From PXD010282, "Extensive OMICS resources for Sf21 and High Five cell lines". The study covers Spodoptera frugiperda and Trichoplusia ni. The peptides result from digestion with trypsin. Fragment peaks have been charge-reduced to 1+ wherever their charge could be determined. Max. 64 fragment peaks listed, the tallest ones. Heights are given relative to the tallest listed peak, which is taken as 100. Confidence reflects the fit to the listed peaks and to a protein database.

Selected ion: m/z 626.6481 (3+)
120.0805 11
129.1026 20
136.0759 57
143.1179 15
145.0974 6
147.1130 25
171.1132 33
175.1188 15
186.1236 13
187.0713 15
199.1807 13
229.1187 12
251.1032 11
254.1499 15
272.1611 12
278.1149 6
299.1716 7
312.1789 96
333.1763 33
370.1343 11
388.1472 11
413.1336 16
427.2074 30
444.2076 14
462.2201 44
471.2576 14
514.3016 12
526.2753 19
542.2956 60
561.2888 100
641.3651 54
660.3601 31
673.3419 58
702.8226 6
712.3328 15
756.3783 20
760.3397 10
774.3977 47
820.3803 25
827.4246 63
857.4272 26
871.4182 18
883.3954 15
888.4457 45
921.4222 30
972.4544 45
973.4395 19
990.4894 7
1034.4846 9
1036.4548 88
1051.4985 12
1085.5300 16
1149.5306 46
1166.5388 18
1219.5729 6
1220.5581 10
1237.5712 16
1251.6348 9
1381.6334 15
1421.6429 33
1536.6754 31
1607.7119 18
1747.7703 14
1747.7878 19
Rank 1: DKGGIAVADYNNVVEGEK
Estimated confidence: near certain, 99%
Alternative assignments: nothing close
Chemical formula: C80H128N22O30 | Error: +3.1 ppm | Bonds covered: 12 of 17 | Measured neutral mass: 1876.922 Da | Order taken from the database: D1-I5, G16-E17
What each peak is:
- y5, 561.2888
- b7-18^2, 312.1789
- b9, 827.4246
- b6, 542.2956
- imm. Y, 136.0759
- b7, 641.3651
- y7, 774.3977
- y8, 888.4457
- y4, 462.2201
- GI internal, 171.1132
- y3, 333.1763
- y6, 660.3601
- y1, 147.1130
- y1-18, 129.1026
- y7-18, 756.3783
- y8-17, 871.4182
- y10, 1166.5388
- y11, 1237.5712
- AD internal, 187.0713
- GI-28 internal, 143.1179
- b5, 471.2576
- y4-18, 444.2076
- KG internal, 186.1236
- y9, 1051.4985
- VE internal, 229.1187
- a6, 514.3016
- y11-17, 1220.5581
- y9-17, 1034.4846
- GGIA internal, 299.1716
- b10, 990.4894
- YN internal, 278.1149
- y11-18, 1219.5729